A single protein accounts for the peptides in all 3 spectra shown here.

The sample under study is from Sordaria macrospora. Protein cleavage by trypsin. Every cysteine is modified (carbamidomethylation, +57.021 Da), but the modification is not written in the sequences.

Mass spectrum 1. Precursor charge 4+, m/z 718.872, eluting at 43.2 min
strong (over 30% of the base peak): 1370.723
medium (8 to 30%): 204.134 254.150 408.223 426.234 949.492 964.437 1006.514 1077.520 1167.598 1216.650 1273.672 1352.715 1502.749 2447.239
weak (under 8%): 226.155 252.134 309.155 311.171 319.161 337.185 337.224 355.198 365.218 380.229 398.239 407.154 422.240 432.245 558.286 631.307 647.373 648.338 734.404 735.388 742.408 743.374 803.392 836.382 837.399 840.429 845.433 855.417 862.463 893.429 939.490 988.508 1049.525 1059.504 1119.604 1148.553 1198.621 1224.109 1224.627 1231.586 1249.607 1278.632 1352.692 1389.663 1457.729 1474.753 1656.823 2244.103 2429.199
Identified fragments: {"y2 +GK": 204.134, "y3 +D": 319.161, "y4 +L": 432.245, "y6 +SK": 647.373, "y7 +S": 734.404, "y8 +Q": 862.463, "y9 +S": 949.492, "y10 +G": 1006.514, "y11 +L": 1119.604, "y12 +P": 1216.650, "y13 +G": 1273.672, "y14 +P": 1370.723, "y15++ +I": 742.408, "y24": 2447.239, "b3 +PGV": 254.150, "b4 +T": 355.198, "b5 +A": 426.234, "b10": 855.417, "b13++ +KYD": 631.307, "b14 +Q": 1389.663, "b15 +I": 1502.749, "b17 +PG": 1656.823, "y8-NH3": 845.433, "y10-H2O": 988.508, "y14-H2O": 1352.715, "b4-H2O": 337.185, "b5-H2O": 408.223, "b24-NH3++": 1148.553, "a3": 226.155, "a5": 398.239, "a15": 1474.753, "internal-PGP": 252.134, "internal-IPGP": 365.218, "internal-YDQ": 407.154, "internal-PGPLG": 422.240, "internal-PSGTSK": 558.286}
Best candidate: PGVTAPSGTSKYDQIPGPLGSQSSKLDGK (99%)

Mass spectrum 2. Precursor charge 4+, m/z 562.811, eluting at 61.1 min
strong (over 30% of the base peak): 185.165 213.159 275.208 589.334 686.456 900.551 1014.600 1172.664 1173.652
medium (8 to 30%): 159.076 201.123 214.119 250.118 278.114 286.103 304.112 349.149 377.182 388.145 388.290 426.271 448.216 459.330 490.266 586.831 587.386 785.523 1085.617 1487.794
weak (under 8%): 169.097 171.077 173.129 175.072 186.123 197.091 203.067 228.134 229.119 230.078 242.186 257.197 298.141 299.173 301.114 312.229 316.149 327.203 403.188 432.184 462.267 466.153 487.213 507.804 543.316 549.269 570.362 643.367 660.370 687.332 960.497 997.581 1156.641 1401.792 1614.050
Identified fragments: {"y2 +KK": 275.208, "y3 +I": 388.290, "y4 +A": 459.330, "y5 +Q": 587.386, "y6 +V": 686.456, "y7 +V": 785.523, "y8 +D": 900.551, "y9 +N": 1014.600, "y9++": 507.804, "y10 +A": 1085.617, "y10++": 543.316, "y11 +S": 1172.664, "y11++": 586.831, "y12++ +I": 643.367, "y14 +SD": 1487.794, "b2 +VI": 213.159, "b3 +V": 312.229, "b4 +N": 426.271, "b5 +Y": 589.334, "b6 +A": 660.370, "y2-H2O": 257.197, "y5-NH3": 570.362, "y9-NH3": 997.581, "y18-NH3++": 960.497, "a2": 185.165, "internal-SA": 159.076, "internal-IS-CO": 173.129, "internal-SD-CO": 175.072, "internal-VN-CO": 186.123, "internal-IS": 201.123, "internal-SD": 203.067, "internal-VN": 214.119, "internal-VQ": 228.134, "internal-DI": 229.119, "internal-ND": 230.078, "internal-IK": 242.186, "internal-NY-CO": 250.118, "internal-NY": 278.114, "internal-TSD-H2O": 286.103, "internal-SDI-H2O": 298.141, "internal-VQA": 299.173, "internal-AND": 301.114, "internal-TSD": 304.112, "internal-SDI": 316.149, "internal-IVN": 327.203, "internal-NYA": 349.149, "internal-VNY": 377.182, "internal-SAND": 388.145, "internal-VNYA": 448.216, "internal-IVNY": 490.266}
Best candidate: VIVNYATSDISANDVVQAIKK (99%)

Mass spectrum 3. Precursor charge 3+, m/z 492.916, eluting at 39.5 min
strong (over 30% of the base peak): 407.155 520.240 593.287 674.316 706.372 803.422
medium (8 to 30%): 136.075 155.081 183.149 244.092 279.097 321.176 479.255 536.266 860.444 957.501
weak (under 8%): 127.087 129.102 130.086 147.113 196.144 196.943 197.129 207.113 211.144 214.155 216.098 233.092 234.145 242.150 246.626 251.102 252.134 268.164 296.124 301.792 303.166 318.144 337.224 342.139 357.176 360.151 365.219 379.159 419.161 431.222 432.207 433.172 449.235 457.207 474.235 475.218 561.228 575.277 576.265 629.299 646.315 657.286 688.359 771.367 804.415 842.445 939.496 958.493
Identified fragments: {"y1 +K": 147.113, "y2 +S": 234.145, "y3 +S": 321.176, "y4 +Q": 449.235, "y5 +S": 536.266, "y6 +G": 593.287, "y7 +L": 706.372, "y8 +P": 803.422, "y9 +G": 860.444, "y10 +P": 957.501, "y10++": 479.255, "b2 +YD": 279.097, "b3 +Q": 407.155, "b4 +I": 520.240, "b6 +PG": 674.316, "b7 +P": 771.367, "y1-H2O": 129.102, "y1-NH3": 130.086, "y3-H2O": 303.166, "y4-H2O": 431.222, "y4-NH3": 432.207, "y6-H2O": 575.277, "y6-NH3": 576.265, "y7-H2O": 688.359, "y9-H2O": 842.445, "y10-H2O": 939.496, "b6-NH3": 657.286, "a2": 251.102, "a3": 379.159, "a6": 646.315, "internal-PG-CO": 127.087, "internal-PG": 155.081, "internal-IP-CO": 183.149, "internal-IP": 211.144, "internal-QI-CO": 214.155, "internal-SQ": 216.098, "internal-QI": 242.150, "internal-DQ": 244.092, "internal-PGP": 252.134, "internal-IPG": 268.164, "internal-DQI": 357.176, "internal-GSQS": 360.151, "internal-IPGP": 365.219, "immonium Y": 136.075}
Best candidate: YDQIPGPLGSQSSK (99%)

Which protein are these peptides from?
Putative trihydroxynaphthalene reductase (tih, A7DWM6).

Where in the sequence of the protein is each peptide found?
PGVTAPSGTSKYDQIPGPLGSQSSKLDGK (2-30), YDQIPGPLGSQSSK (13-26), VIVNYATSDISANDVVQAIKK (56-76).

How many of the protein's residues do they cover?
The protein has 282 residues and they cover 50 of them (18%).